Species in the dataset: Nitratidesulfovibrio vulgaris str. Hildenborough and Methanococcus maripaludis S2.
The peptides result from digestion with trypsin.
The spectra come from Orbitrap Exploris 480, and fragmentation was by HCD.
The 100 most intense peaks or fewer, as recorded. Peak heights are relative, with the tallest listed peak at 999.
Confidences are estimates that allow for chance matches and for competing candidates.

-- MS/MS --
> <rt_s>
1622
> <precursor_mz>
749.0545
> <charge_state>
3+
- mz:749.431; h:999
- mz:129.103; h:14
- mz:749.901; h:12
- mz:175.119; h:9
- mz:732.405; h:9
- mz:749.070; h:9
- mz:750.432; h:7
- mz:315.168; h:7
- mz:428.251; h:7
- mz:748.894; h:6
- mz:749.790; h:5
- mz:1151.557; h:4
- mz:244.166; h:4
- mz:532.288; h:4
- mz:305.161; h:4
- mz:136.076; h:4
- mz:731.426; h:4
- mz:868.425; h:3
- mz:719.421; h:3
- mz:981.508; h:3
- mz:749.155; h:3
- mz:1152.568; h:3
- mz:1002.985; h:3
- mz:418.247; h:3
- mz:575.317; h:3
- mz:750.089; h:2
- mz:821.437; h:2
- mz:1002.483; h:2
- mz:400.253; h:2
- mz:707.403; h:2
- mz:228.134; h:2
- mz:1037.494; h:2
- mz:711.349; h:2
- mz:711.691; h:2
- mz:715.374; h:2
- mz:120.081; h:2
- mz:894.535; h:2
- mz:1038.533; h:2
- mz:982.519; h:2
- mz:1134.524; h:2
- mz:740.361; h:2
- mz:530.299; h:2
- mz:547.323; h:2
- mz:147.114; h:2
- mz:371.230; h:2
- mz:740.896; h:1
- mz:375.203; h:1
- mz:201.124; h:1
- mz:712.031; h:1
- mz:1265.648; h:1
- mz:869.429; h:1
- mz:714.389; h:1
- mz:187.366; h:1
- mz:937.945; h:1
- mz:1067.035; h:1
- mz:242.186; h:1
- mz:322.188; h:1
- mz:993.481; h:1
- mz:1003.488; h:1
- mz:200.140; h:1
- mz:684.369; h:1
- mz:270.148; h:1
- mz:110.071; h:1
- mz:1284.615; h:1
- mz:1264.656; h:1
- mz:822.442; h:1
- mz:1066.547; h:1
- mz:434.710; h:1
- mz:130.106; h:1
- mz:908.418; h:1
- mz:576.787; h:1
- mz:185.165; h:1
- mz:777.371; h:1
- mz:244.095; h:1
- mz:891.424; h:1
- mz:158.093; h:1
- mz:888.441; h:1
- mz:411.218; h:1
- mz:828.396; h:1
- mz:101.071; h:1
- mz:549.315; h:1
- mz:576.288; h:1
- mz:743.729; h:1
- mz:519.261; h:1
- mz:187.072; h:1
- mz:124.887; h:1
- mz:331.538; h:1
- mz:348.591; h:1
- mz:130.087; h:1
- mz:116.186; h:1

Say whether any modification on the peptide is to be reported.
No modification to report.

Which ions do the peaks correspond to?
147.114 y1, 244.166 y2, 375.203 y3, 707.403 y6, 821.437 y7, 411.218 y7(2+), 1037.494 y9, 519.261 y9(2+), 1151.557 y10, 576.288 y10(2+), 1264.656 y11, 937.945 y16(2+), 1002.483 y17(2+), 1066.547 y18(2+), 242.186 b2, 371.230 b3, 428.251 b4, 868.425 b7, 434.710 b7(2+), 981.508 b8, 129.103 y1-18, 130.087 y1-17, 1134.524 y10-17, 993.481 y17-18(2+), 315.168 int. KEG, 120.081 immonium F, 136.076 immonium Y, 130.106 y1-18 13C, 576.787 y10(2+) 13C, 822.442 y7 13C, 869.429 b7 13C, 982.519 b8 13C, 1002.985 y17(2+) 13C, 1003.488 y17(2+) 13C2, 1152.568 y10 13C

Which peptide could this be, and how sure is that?
  IKEGYYNLINSENGKFMPK (high)

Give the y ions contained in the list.
y1, y2, y3, y6, y7, y9, y10, y11, y16, y17 and y18.

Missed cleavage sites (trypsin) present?
Yes: after K2 and K15 (2 in all).

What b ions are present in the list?
b2, b3, b4, b7 and b8.